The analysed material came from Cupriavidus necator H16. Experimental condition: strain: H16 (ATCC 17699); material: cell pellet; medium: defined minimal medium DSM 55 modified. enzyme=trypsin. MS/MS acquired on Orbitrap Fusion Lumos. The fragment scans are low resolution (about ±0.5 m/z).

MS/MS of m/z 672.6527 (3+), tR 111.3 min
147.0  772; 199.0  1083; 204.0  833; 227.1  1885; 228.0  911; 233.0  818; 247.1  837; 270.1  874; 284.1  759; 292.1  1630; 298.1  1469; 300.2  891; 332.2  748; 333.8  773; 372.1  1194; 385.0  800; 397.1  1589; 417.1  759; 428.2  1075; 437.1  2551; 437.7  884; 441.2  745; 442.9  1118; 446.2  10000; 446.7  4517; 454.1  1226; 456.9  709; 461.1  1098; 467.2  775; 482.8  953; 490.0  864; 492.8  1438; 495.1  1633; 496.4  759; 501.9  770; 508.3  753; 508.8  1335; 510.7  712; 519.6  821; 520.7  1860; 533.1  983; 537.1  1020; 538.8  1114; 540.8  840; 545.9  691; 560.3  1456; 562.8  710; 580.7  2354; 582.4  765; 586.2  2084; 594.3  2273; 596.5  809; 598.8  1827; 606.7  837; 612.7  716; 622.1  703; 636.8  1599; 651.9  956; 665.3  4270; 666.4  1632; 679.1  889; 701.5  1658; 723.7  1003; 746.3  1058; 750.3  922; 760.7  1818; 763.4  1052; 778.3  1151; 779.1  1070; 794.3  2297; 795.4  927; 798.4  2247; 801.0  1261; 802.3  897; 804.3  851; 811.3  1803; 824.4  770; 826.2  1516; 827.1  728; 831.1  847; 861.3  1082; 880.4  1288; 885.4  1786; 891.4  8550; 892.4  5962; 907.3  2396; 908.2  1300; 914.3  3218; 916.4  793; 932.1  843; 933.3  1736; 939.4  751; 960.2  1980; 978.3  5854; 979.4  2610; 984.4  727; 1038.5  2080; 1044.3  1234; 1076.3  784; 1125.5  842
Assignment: GPDM[Oxidation]FDVEAFPEAVYKGK
Confidence in the match: confident, 99%
Elemental formula: C92H134N20O29S | Precursor error: +0.8 ppm | Explained intensity: 37% | Backbone bonds with an ion: 13 of 17 | Protein: Polyisoprenoid-binding protein (H16_A3121, Q0K725) | Organism: Cupriavidus necator | Observed mass: 2014.936 Da | Residues whose order the peaks leave open: G1-D3, F5-D6, E8-A9
Annotated peaks: {"147.0": "y1 +K", "204.0": "y2 +G", "332.2": "y3 +K", "495.1": "y4 +Y", "594.3": "y5 +V", "665.3": "y6 +A", "794.3": "y7 +E", "891.4": "y8 +P", "446.2": "y8^2", "1038.5": "y9 +F", "270.1": "b3 +GPD", "417.1": "b4 +M[Oxidation]", "679.1": "b6 +FD", "778.3": "b7 +V", "978.3": "b9 +EA", "1125.5": "b10 +F", "907.3": "b8 or b16^2", "666.4": "y6 isotope", "795.4": "y7 isotope", "892.4": "y8 isotope", "979.4": "b9 isotope"}